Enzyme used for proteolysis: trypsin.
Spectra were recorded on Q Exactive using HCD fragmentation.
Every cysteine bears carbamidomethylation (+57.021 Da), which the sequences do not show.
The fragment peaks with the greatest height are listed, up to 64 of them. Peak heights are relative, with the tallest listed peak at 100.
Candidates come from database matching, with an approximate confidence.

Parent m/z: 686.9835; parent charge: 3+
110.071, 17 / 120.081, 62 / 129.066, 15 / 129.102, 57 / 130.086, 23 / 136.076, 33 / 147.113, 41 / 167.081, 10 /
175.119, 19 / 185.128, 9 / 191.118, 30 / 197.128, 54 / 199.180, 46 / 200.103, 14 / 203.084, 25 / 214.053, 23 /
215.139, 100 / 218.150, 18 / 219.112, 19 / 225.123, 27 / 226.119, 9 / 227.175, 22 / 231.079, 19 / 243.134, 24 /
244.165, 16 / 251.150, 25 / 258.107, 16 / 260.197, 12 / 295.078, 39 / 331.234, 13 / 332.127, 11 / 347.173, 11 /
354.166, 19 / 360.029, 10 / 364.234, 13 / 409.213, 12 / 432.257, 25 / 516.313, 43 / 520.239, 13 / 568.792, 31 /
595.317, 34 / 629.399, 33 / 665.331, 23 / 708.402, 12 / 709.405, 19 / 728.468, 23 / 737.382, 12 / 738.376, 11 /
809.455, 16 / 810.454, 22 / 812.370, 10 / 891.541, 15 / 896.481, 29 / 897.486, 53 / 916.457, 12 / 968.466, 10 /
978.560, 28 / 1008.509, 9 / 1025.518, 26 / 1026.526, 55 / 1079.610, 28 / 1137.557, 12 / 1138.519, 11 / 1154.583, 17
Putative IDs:
1. EIELEDKFENM(+15.99)GAQM(+31.99)VK (prob. 40%)
2. something unlisted (prob. 60%)
Precursor neutral mass: 2057.929 Da
Annotated peaks: 215.139 a2, 120.081 imm. F, 129.102 y1-H2O, 147.113 y1, 225.123 b2-H2O, 243.134 b2, 665.331 y6, 130.086 y1-NH3, 354.166 b3-H2O, 520.239 y4-NH3, 409.213 y3, 1138.519 y10-CH4SO, 812.370 y7